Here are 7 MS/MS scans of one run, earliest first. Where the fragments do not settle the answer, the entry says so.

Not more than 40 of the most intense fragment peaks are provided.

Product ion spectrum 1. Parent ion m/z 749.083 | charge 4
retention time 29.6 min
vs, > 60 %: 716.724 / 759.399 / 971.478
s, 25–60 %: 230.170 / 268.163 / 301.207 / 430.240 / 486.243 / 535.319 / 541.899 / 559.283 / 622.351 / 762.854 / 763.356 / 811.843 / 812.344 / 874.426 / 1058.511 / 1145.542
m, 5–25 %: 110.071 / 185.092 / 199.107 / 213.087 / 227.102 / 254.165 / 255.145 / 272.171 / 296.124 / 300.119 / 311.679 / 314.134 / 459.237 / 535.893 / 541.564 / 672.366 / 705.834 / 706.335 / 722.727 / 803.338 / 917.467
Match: [+229.1629]-APHSPES[+79.9663]PGHSDNPQSSPDSLEASPR with an M+1 precursor
Est. probability: 0.70
Runners-up: [+229.1629]-APHSPES[+79.9663]PGHSDNPQ[+0.9840]SSPDSLEASPR (0.15); [+229.1629]-APHSPES[+79.9663]PGHSDN[+0.9840]PQSSPDSLEASPR (0.10)
Deamidation and a 13C precursor both add about 1 Da.
Fragment matches, assuming the first:
| m/z | ion |
|---|---|
| 971.478 | y9 |
| 759.399 | y7 |
| 559.283 | y5 |
| 1145.542 | y11 |
| 622.351 | b4 |
| 301.207 | b1 |
| 430.240 | y4 |
| 763.356 | b13-H3PO4^2 iso1 |
| 874.426 | y8 |
| 812.344 | b13^2 iso1 |
| 762.854 | b13-H3PO4^2 |
| 230.170 | whole tag |
| 535.319 | b3 |
| 811.843 | b13^2 |
| 268.163 | b3^2 |
| 541.899 | b13^3 iso1 |
| 486.243 | y9^2 |
| 1058.511 | y10 |
| 311.679 | b4^2 |
| 917.467 | b7-H3PO4 |
| 296.124 | internal SPE-H2O |
| 459.237 | b7-H3PO4^2 |
| 300.119 | internal SPD |
| 227.102 | internal PE |
| 672.366 | y6 |
| 255.145 | y2-NH3 |
| 213.087 | internal PD |
| 272.171 | y2 |
| 185.092 | internal SP |
| 706.335 | b12-H3PO4^2 iso1 |
| 110.071 | imm H |
| 541.564 | b13^3 |
| 199.107 | internal PE-CO |
| 314.134 | internal SPE |
| 705.834 | b12-H3PO4^2 |

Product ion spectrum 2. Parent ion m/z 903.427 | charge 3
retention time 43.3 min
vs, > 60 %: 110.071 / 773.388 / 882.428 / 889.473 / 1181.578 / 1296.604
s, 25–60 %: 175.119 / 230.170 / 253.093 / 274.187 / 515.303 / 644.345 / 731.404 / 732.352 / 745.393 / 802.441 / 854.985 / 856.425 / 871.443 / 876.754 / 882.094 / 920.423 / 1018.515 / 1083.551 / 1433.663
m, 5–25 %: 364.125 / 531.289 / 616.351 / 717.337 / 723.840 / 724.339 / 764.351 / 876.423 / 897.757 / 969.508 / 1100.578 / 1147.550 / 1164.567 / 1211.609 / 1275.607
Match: [+229.1629]-GK[+100.0160]EEM[+15.9949]LNQHDYESASLQEVR
Est. probability: 0.90
Fragment matches:
| m/z | ion |
|---|---|
| 1181.578 | y10 |
| 1296.604 | y11 |
| 773.388 | b4 |
| 889.473 | y8 |
| 110.071 | imm H |
| 274.187 | y2 |
| 1018.515 | y9 |
| 856.425 | b5-CH4SO |
| 644.345 | b3 |
| 175.119 | y1 |
| 1083.551 | b7-CH4SO |
| 1433.663 | y12 |
| 230.170 | whole tag |
| 515.303 | b2 |
| 920.423 | b5 |
| 731.404 | y6 |
| 802.441 | y7 |
| 882.094 | precursor-CH4SO^3 |
| 745.393 | a4 |
| 253.093 | internal HD |
| 969.508 | b6-CH4SO |
| 1211.609 | b8-CH4SO |
| 764.351 | b10^2 |
| 717.337 | y12^2 |
| 1147.550 | b7 |
| 616.351 | a3 |
| 897.757 | precursor-NH3^3 |
| 1275.607 | b8 |
| 531.289 | y4 |

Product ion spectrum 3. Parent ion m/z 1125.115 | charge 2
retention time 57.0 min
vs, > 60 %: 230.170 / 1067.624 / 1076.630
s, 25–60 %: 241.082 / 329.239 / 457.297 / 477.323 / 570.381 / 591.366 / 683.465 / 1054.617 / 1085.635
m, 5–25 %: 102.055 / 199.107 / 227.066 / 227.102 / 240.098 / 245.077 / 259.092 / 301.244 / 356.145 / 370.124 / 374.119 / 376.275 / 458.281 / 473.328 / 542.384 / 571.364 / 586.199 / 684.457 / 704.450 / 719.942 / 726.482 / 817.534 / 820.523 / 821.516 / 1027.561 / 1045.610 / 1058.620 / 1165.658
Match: [+229.1629]-VQLLHT[+79.9663]QNTSLINTK[+229.1629] with an M+1 precursor
Est. probability: 0.25
Runners-up: [+229.1629]-VQLLHTQNTS[+79.9663]LINTK[+229.1629] with an M+1 precursor (0.20); [+229.1629]-VQLLHTQN[+0.9840]T[+79.9663]SLINTK[+229.1629] (0.20); [+229.1629]-VQLLHTQ[+0.9840]NT[+79.9663]SLINTK[+229.1629] (0.10)
Fragment matches, assuming the first:
| m/z | ion |
|---|---|
| 230.170 | whole tag |
| 457.297 | b2 |
| 683.465 | b4 |
| 570.381 | b3 |
| 477.323 | y2 |
| 591.366 | y3 |
| 329.239 | b1 |
| 376.275 | y1 |
| 820.523 | b5 |
| 301.244 | a1 |
| 542.384 | a3 |
| 704.450 | y4 |
| 817.534 | y5 |

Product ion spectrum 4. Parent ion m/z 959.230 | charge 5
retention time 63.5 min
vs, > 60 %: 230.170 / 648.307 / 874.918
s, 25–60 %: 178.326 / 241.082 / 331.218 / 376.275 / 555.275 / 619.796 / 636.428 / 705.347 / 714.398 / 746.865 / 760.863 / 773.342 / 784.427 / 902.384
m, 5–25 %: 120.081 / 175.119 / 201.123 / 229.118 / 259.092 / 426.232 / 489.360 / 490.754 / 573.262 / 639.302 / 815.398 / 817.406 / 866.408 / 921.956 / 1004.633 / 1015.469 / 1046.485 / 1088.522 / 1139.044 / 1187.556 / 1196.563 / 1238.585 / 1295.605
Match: [+229.1629]-TPGATGHEEEGPQLDVEDLNTGFEGS[+79.9663]K[+229.1629]TQDIEAEAS[+79.9663]EER with an M+1 precursor
Est. probability: 0.40
Runners-up: [+229.1629]-TPGATGHEEEGPQLDVEDLNT[+79.9663]GFEGSK[+229.1629]TQDIEAEAS[+79.9663]EER with an M+1 precursor (0.25); [+229.1629]-TPGATGHEEEGPQLDVEDLNTGFEGSK[+229.1629]T[+79.9663]QDIEAEAS[+79.9663]EER with an M+1 precursor (0.25)
The doubt is over which residue is modified.
Fragment matches, assuming the first:
| m/z | ion |
|---|---|
| 648.307 | b11^2 |
| 874.918 | b15^2 |
| 230.170 | whole tag |
| 760.863 | b13^2 |
| 619.796 | b10^2 |
| 331.218 | b1 |
| 773.342 | y7-H3PO4 |
| 714.398 | b6 |
| 555.275 | b9^2 |
| 241.082 | internal EE-H2O |
| 902.384 | y8-H3PO4 |
| 1046.485 | b18^2 |
| 639.302 | b11-H2O^2 |
| 1015.469 | y9-H3PO4 |
| 573.262 | y5-H3PO4 |
| 120.081 | imm F |
| 490.754 | b8^2 |
| 1238.585 | b10 |
| 259.092 | internal EE |
| 817.406 | b14^2 |
| 175.119 | y1 |
| 866.408 | b15-NH3^2 |
| 1295.605 | b11 |
| 426.232 | b7^2 |
| 229.118 | internal LD |
| 201.123 | internal LD-CO |

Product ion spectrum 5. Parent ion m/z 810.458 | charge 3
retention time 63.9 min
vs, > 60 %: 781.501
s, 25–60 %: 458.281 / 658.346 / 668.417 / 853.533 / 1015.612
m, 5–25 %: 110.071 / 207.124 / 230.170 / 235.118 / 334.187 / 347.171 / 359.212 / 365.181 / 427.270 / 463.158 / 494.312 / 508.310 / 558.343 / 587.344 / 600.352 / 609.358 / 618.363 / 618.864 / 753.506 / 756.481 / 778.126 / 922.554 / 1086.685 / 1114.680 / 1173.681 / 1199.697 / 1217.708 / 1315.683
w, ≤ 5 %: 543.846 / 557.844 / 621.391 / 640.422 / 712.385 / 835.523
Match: [+229.1629]-EVPLLPHVPPTS[+79.9663]PPK[+229.1629]SPV
Est. probability: 0.95
Runners-up: [+229.1629]-EVPLLPHVPPT[+79.9663]SPPK[+229.1629]SPV (0.05)
The doubt is over which residue is modified.
Fragment matches, assuming the first:
| m/z | ion |
|---|---|
| 781.501 | b5 |
| 853.533 | y6 |
| 668.417 | b4 |
| 658.346 | y10^2 |
| 458.281 | b2 |
| 1015.612 | b7 |
| 207.124 | internal PH-CO |
| 508.310 | b7^2 |
| 235.118 | internal PH |
| 609.358 | y10-H3PO4^2 |
| 230.170 | whole tag |
| 756.481 | y5 |
| 1217.708 | y10-H3PO4 |
| 753.506 | a5 |
| 1114.680 | b8 |
| 359.212 | b1 |
| 922.554 | y7-H3PO4 |
| 1086.685 | a8 |
| 427.270 | y6^2 |
| 110.071 | imm H |
| 463.158 | internal PPTS[+79.9663] |
| 1315.683 | y10 |
| 334.187 | internal PHV |
| 558.343 | internal PLLPH |
| 557.844 | b8^2 |
| 835.523 | y6-H2O |
| 640.422 | a4 |

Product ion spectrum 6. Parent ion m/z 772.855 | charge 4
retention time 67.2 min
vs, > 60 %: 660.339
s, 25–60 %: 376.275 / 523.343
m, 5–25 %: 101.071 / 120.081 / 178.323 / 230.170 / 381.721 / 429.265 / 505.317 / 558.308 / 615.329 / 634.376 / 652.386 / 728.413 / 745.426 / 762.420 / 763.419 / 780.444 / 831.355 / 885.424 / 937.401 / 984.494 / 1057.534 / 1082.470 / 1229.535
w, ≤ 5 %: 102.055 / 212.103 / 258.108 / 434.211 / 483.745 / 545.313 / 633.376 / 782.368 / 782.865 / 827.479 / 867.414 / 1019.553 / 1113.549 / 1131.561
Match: [+229.1629]-AGAEGSS[+79.9663]NVFSMFDQTQIQEFK[+229.1629]E
Est. probability: 0.50
Runners-up: [+229.1629]-AGAEGS[+79.9663]SNVFSMFDQTQIQEFK[+229.1629]E (0.40)
The doubt is over which residue is modified.
Fragment matches, assuming the first:
| m/z | ion |
|---|---|
| 652.386 | y3 |
| 230.170 | whole tag |
| 120.081 | imm F |
| 615.329 | b5 |
| 763.419 | y4-H2O |
| 558.308 | b4 |
| 505.317 | y2 |
| 885.424 | b8-H3PO4 |
| 1229.535 | b10 |
| 429.265 | b3 |
| 101.071 | imm Q |
| 634.376 | y3-H2O |
| 1082.470 | b9 |
| 984.494 | b9-H3PO4 |
| 1131.561 | b10-H3PO4 |
| 102.055 | imm E |
| 258.108 | internal GAE |

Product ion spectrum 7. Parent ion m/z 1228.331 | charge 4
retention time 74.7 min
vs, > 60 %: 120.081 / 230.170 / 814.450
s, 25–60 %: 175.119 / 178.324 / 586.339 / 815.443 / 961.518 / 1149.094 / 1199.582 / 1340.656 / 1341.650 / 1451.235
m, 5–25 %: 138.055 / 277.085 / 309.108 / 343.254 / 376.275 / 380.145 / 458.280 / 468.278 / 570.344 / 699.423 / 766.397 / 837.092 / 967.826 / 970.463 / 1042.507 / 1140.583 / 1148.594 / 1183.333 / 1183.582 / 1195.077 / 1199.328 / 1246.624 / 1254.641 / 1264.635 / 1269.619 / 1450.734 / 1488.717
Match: [+229.1629]-LNEIDFYEAFMEEPMTIPDK[+229.1629]PNS[+79.9663]EEEIVSFVEEHRR with an M+2 precursor
Est. probability: 0.50
Runners-up: [+229.1629]-LNEIDFYEAFMEEPMTIPDK[+229.1629]PNSEEEIVS[+79.9663]FVEEHRR with an M+2 precursor (0.05)
The doubt is over which residue is modified.
Fragment matches, assuming the first:
| m/z | ion |
|---|---|
| 814.450 | b5 |
| 230.170 | whole tag |
| 120.081 | imm F |
| 961.518 | b6 |
| 175.119 | y1 |
| 586.339 | b3 |
| 1149.094 | y17-H3PO4^2 iso1 |
| 699.423 | b4 |
| 1140.583 | y9-H2O |
| 1148.594 | y17-H3PO4^2 |
| 343.254 | b1 |
| 570.344 | internal PDK[+229.1629] |
| 468.278 | y3 |
| 1042.507 | y8-NH3 |

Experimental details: This one is from Mus musculus. Sample conditions: strain: C57BL/6J; material: quadriceps muscle; extract: TiO2 phosphopeptide enrichment (acetyl-lysine flow-through); sex: female; mixed groups: young, aged, aged + Corylin, pooled reference. The digestion used trypsin. Instrument used: Orbitrap Fusion Lumos.